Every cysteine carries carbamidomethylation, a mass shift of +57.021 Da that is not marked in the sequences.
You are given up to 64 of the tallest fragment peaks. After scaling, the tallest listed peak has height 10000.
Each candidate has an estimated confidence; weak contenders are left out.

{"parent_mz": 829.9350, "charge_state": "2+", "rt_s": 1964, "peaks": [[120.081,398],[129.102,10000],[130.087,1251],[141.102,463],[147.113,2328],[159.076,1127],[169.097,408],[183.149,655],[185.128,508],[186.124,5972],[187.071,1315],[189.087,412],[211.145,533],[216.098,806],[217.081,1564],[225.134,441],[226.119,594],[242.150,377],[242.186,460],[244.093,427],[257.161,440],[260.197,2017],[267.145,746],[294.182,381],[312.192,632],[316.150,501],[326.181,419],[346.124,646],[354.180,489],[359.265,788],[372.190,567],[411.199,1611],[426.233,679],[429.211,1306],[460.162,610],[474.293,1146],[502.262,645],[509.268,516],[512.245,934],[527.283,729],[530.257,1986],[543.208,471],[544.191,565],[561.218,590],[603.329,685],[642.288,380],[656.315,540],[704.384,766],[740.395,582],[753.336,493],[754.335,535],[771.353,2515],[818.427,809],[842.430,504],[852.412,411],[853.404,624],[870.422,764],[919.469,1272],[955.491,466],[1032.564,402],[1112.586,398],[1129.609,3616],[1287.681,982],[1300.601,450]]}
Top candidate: DAGKGTPLTNTEDVLK (prob. 0.99)
Mods: none
Molecular formula: C70H119N19O27
Theoretical neutral mass: 1657.8523 Da
Error: +1.9 ppm
Neutral mass: 1657.855 Da
Order not shown by the fragments: D1-A2
Peaks accounted for:
m/z 129.102: y1-H2O
m/z 130.087: y1-NH3
m/z 147.113: y1
m/z 159.076: a2
m/z 183.149: internal-PL-CO
m/z 186.124: internal-GK
m/z 187.071: b2
m/z 211.145: internal-PL
m/z 216.098: a3
m/z 242.186: y2-H2O
m/z 244.093: b3
m/z 257.161: internal-AGK
m/z 260.197: y2
m/z 294.182: internal-TPL-H2O
m/z 312.192: internal-TPL
m/z 346.124: internal-TED
m/z 354.180: b4-H2O
m/z 359.265: y3
m/z 372.190: b4
m/z 411.199: b5-H2O
m/z 426.233: internal-PLTN
m/z 429.211: b5
m/z 474.293: y4
m/z 502.262: a6
m/z 512.245: b6-H2O
m/z 527.283: internal-PLTNT
m/z 530.257: b6
m/z 603.329: y5
m/z 642.288: b13-NH3 2+
m/z 704.384: y6
m/z 740.395: b8
m/z 818.427: y7
m/z 919.469: y8
m/z 955.491: b10
m/z 1032.564: y9
m/z 1112.586: y10-NH3
m/z 1129.609: y10
m/z 1287.681: y12
m/z 1300.601: b13

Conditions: Sample conditions: run type: standard. Dissociation method: HCD. Source: synthetic peptides.